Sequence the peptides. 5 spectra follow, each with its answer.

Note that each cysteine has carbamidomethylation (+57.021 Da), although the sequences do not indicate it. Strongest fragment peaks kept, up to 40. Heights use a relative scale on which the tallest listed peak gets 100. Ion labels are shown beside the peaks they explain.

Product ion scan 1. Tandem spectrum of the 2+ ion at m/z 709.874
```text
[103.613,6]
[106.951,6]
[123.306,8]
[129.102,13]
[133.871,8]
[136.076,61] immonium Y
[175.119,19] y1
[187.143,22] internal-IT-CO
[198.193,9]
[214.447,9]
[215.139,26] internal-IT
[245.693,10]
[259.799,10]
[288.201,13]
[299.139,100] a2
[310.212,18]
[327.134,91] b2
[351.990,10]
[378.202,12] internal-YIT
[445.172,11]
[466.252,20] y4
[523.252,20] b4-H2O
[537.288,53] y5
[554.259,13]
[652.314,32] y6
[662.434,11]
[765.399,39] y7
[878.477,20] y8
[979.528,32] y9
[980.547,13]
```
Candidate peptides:
1) YYITIIDAPGHR [very high]
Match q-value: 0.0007 | Residues the ladder does not order: P9-H11

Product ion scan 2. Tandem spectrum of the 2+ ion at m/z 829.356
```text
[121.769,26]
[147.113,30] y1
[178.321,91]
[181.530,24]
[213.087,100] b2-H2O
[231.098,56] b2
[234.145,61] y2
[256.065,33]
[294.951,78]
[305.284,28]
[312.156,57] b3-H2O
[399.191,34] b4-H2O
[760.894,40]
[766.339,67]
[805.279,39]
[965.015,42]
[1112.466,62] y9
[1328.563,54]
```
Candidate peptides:
1) ETVSEESNQM[Oxidation]CLSK [high]
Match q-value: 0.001 | Residues the ladder does not order: E1-T2, V3-E5, E6-L12

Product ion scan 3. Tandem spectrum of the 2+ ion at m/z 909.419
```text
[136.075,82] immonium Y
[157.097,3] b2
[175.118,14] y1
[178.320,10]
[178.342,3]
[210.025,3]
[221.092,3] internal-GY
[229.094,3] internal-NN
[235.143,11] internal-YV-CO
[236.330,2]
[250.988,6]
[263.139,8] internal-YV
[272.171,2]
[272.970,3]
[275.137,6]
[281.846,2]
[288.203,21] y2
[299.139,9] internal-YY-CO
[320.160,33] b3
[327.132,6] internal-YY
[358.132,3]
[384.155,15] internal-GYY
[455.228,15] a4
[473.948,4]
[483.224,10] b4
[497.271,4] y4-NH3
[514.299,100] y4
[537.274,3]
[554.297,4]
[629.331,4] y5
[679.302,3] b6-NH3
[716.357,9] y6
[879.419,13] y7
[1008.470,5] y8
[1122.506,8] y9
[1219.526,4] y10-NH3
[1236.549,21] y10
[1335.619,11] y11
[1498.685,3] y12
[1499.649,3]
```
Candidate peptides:
1) VGYYVNNEYSDPELR [very high]
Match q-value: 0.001 | Residues the ladder does not order: V1-G2, P12-E13

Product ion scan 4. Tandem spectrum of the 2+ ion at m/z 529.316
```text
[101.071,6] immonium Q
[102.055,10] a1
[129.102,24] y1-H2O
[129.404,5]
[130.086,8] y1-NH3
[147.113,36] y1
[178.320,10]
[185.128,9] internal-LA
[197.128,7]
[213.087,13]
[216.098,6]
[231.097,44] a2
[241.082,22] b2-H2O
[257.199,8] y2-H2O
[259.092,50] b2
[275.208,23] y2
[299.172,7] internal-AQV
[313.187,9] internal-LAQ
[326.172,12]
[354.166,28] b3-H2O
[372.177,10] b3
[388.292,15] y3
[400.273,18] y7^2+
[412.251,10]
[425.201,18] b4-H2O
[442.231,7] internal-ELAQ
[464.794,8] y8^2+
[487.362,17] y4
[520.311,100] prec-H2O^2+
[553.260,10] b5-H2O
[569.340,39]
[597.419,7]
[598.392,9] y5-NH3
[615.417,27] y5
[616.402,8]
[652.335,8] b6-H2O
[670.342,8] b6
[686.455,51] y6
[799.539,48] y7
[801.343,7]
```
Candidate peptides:
1) EELAQVLKK [very high]
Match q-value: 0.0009 | Residues the ladder does not order: none

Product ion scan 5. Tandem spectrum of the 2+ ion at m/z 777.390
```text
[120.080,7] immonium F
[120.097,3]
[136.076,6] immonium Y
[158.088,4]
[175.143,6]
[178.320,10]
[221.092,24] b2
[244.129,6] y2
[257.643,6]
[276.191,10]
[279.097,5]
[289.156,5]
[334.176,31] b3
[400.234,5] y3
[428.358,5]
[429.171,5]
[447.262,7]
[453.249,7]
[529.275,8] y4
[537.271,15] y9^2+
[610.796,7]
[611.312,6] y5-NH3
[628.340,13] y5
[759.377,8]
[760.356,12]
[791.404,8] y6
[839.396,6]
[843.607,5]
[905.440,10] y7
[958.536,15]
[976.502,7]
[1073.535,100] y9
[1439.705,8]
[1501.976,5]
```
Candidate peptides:
1) YGLFPANYVERPQ [very high]
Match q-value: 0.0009 | Residues the ladder does not order: Y1-G2, P5-A6, P12-Q13

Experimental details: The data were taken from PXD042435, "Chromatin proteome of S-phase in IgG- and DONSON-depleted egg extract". organism=Xenopus laevis. Peptides were produced with trypsin as the protease. Instrument | Orbitrap Fusion Lumos.